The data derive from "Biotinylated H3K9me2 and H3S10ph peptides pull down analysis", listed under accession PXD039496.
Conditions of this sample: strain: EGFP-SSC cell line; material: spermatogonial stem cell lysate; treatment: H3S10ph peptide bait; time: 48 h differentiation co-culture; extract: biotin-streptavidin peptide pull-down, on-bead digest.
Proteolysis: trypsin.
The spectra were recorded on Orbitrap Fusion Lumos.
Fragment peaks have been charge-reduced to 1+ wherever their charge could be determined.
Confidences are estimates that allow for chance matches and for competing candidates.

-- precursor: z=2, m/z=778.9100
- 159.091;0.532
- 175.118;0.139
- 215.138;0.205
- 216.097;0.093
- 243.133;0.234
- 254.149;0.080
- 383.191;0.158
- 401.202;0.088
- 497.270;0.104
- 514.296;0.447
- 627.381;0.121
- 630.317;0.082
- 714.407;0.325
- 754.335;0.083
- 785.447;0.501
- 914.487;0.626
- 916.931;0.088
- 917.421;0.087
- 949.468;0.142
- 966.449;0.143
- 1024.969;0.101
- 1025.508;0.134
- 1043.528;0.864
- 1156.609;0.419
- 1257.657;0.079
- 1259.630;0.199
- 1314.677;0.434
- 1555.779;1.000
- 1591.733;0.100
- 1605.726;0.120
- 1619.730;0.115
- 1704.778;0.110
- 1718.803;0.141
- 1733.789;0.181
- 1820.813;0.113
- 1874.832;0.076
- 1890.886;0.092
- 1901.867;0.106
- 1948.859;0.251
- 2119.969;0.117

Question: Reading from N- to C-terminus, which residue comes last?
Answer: The residue is arginine (R).

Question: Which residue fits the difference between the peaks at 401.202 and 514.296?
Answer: With a residue mass of 113.084, leucine or isoleucine (L/I) matches the gap of 113.094.

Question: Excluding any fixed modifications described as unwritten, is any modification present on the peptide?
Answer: No, none to report.

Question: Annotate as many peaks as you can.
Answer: {"y1+ +R": 175.118, "y5+": 627.381, "y6+ +S": 714.407, "y7+ +A": 785.447, "y8+ +E": 914.487, "y10+ +LE": 1156.609, "y11+ +T": 1257.657, "y12+ +G": 1314.677, "b2+ +LE": 243.133, "b4+ +GT": 401.202, "b5+ +L": 514.296, "b10+": 1043.528, "y4-NH3+": 497.270, "b4-H2O+": 383.191, "b10-H2O+": 1025.508, "a2+": 215.138}

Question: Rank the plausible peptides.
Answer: LEGTLEEASLPLER (prob. 99%)

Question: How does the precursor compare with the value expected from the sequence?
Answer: Error in ppm: -2.5 (calculated m/z 778.9120).

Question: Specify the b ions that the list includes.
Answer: b2, b4, b5 and b10.

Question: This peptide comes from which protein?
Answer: Retinoic acid-induced protein 1 (Rai1, Q61818), residues 1693 to 1706.